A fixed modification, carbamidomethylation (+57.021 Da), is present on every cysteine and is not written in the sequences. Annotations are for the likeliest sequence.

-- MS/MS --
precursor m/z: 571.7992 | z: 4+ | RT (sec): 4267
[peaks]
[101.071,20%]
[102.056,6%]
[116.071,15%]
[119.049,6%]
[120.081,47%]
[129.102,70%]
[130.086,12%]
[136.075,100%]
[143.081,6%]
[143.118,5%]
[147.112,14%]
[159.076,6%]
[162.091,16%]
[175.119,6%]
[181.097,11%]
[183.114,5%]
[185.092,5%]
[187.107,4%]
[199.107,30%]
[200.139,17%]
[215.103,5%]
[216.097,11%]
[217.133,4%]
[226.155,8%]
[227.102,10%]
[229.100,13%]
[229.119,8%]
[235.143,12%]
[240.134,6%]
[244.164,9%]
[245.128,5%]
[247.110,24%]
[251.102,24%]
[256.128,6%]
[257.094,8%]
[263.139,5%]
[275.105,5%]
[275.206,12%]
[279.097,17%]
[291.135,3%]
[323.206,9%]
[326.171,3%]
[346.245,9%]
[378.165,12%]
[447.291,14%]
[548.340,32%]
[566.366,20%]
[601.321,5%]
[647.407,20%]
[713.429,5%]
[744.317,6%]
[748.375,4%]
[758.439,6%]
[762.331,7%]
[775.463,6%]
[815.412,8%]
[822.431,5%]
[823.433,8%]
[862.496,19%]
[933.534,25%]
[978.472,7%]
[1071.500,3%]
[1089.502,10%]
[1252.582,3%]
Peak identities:
101.071,Imm-Q
102.056,Imm-E
116.071,a1
129.102,y1-H2O
130.086,y1-NH3
136.075,Imm-Y
147.112,y1
159.076,internal-AS
187.107,internal-VD-CO
200.139,internal-AK
215.103,internal-VD
216.097,internal-SQ
235.143,internal-YV-CO
247.110,a2
251.102,internal-DY-CO
257.094,b2-H2O
263.139,internal-YV
275.105,b2
275.206,y2
279.097,internal-DY
346.245,y3
378.165,internal-VDY
447.291,y4
548.340,y5
647.407,y6
744.317,b6-H2O
758.439,y7-NH3
762.331,b6
775.463,y7
862.496,y8
933.534,y9
1071.500,b9-H2O
1089.502,b9
1252.582,b10
Rank 1: (+42.01)-TMTEKEIVDYVASQVTTAKK
How sure: 0.90
Alternative assignments: none
Mods: acetylation on the N-terminus; Calculated mass: 2283.1668 Da; Precursor error: +0.4 ppm; Neutral mass: 2283.168 Da

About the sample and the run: Protease: trypsin. Fragmentation was carried out by HCD, with Q Exactive as the instrument.